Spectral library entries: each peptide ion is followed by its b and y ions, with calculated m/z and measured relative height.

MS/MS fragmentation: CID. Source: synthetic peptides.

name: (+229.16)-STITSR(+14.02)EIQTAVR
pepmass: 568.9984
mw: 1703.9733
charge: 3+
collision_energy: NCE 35
data:
  175.119: 22  # y1
  223.640: 8  # y4^2
  274.187: 3  # y2
  287.669: 3  # y5^2
  317.202: 15  # b1
  344.211: 3  # y6^2
  345.224: 8  # y3
  408.732: 3  # y7^2
  418.250: 30  # b2
  445.269: 25  # b6^2
  446.272: 22  # y4
  493.791: 30  # y8^2
  509.790: 22  # b7^2
  531.334: 76  # b3
  537.307: 33  # y9^2
  566.332: 13  # b8^2
  574.331: 31  # y5
  587.831: 10  # y10^2
  630.361: 20  # b9^2
  632.382: 66  # b4
  644.373: 26  # y11^2
  680.885: 28  # b10^2
  687.415: 67  # y6
  694.896: 100  # y12^2
  716.404: 83  # b11^2
  719.414: 25  # b5
  765.938: 100  # b12^2
  816.457: 24  # y7
  986.574: 4  # y8
  1259.716: 1  # b9
  1287.738: 1  # y11
  1360.763: 4  # b10
  1431.800: 2  # b11

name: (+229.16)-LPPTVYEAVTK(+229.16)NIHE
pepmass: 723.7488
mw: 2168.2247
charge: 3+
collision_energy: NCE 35
data:
  285.119: 14  # y2
  343.254: 16  # b1
  398.203: 3  # y3
  435.256: 2  # y5^2
  440.307: 1  # b2
  485.780: 6  # y6^2
  512.246: 8  # y4
  535.314: 4  # y7^2
  570.832: 8  # y8^2
  635.354: 4  # y9^2
  638.407: 8  # b4
  737.476: 34  # b5
  766.420: 1  # y11^2
  816.943: 2  # y12^2
  829.500: 36  # b11^2
  865.470: 2  # y13^2
  869.504: 10  # y5
  886.522: 48  # b12^2
  900.539: 6  # b6
  913.996: 54  # y14^2
  943.064: 100  # b13^2
  970.552: 22  # y6
  1029.582: 6  # b7
  1069.620: 7  # y7
  1100.619: 6  # b8
  1140.657: 4  # y8
  1199.687: 3  # b9
  1269.700: 2  # y9

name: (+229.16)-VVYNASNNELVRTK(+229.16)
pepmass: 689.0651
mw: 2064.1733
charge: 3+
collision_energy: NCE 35
data:
  317.216: 1  # y3^2
  329.239: 20  # b1
  366.750: 1  # y4^2
  376.276: 10  # y1
  423.292: 16  # y5^2
  428.307: 15  # b2
  477.323: 15  # y2
  487.813: 3  # y6^2
  544.835: 2  # y7^2
  591.370: 10  # b3
  601.856: 9  # y8^2
  633.424: 3  # y3
  645.372: 9  # y9^2
  680.891: 5  # y10^2
  705.413: 10  # b4
  732.493: 2  # y4
  737.912: 26  # y11^2
  776.450: 13  # b5
  794.936: 8  # b12^2
  819.444: 57  # y12^2
  845.577: 8  # y5
  863.482: 7  # b6
  868.978: 100  # y13^2
  977.525: 5  # b7
  1088.662: 1  # y7
  1091.568: 2  # b8
  1202.705: 2  # y8
  1220.611: 7  # b9
  1289.737: 2  # y9
  1333.695: 2  # b10
  1360.775: 1  # y10
  1474.818: 2  # y11

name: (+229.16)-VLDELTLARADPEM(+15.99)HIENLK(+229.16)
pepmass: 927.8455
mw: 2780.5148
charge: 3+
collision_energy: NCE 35
data:
  376.276: 52  # y1
  489.360: 9  # y2
  557.350: 15  # b3
  603.403: 6  # y3
  678.363: 9  # y9^2
  686.392: 12  # b4
  713.909: 100  # b11^2
  732.445: 6  # y4
  771.395: 3  # y11^2
  799.476: 6  # b5
  826.956: 6  # b13^2
  845.529: 6  # y5
  884.964: 6  # y13^2
  900.524: 15  # b6
  982.588: 3  # y6
  1025.546: 3  # b16^2
  1090.067: 3  # b17^2
  1113.094: 15  # y17^2
  1170.607: 3  # y18^2
  1203.630: 3  # b19^2
  1227.149: 3  # y19^2
  1355.719: 30  # y9
  1426.810: 12  # b11

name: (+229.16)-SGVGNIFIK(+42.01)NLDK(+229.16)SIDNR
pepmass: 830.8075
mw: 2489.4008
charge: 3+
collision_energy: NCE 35
data:
  289.162: 20  # y2
  404.189: 1  # y3
  473.292: 4  # b3
  481.285: 22  # y6^2
  530.314: 1  # b4
  604.305: 2  # y5
  644.357: 6  # b5
  652.362: 2  # y9^2
  737.415: 2  # y10^2
  757.441: 5  # b6
  793.957: 2  # y11^2
  867.491: 2  # y12^2
  904.509: 4  # b7
  924.033: 2  # y13^2
  944.059: 7  # b13^2
  961.563: 2  # y6
  981.055: 1  # y14^2
  987.575: 4  # b14^2
  1009.565: 4  # y15^2
  1017.593: 5  # b8
  1044.117: 3  # b15^2
  1059.099: 2  # y16^2
  1076.590: 2  # y7
  1087.610: 3  # y17^2
  1101.630: 100  # b16^2
  1158.652: 11  # b17^2
  1187.699: 4  # b9
  1189.674: 1  # y8
  1303.717: 1  # y9
  1414.826: 1  # b11
  1529.853: 11  # b12

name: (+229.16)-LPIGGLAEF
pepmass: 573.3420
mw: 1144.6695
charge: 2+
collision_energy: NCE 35
data:
  295.129: 20  # y2
  343.254: 40  # b1
  366.166: 15  # y3
  536.271: 10  # y5
  553.391: 40  # b3
  593.293: 25  # y6
  610.413: 10  # b4
  667.434: 25  # b5
  780.518: 100  # b6
  803.430: 35  # y8
  851.555: 90  # b7
  980.598: 35  # b8

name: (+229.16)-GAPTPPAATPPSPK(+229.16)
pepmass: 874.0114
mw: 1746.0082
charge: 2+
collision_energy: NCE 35
data:
  287.192: 6  # b1
  358.229: 19  # b2
  376.276: 6  # y1
  455.282: 3  # b3
  473.328: 33  # y2
  556.329: 31  # b4
  560.361: 12  # y3
  596.350: 18  # y10^2
  657.413: 11  # y4
  695.401: 3  # y12^2
  730.919: 3  # y13^2
  754.466: 100  # y5
  821.472: 11  # b7
  855.514: 17  # y6
  892.509: 20  # b8
  926.551: 5  # y7
  993.557: 57  # b9
  997.588: 3  # y8
  1094.641: 6  # y9
  1191.693: 37  # y10
  1274.694: 12  # b12
  1292.741: 1  # y11
  1371.747: 2  # b13
  1389.794: 16  # y12

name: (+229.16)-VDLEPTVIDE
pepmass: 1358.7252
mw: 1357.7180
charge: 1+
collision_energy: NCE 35
data:
  444.266: 22  # b2
  557.350: 14  # b3
  673.340: 5  # y6
  686.392: 87  # b4
  783.445: 3  # b5
  884.493: 14  # b6
  983.561: 44  # b7
  1096.645: 51  # b8
  1211.672: 100  # b9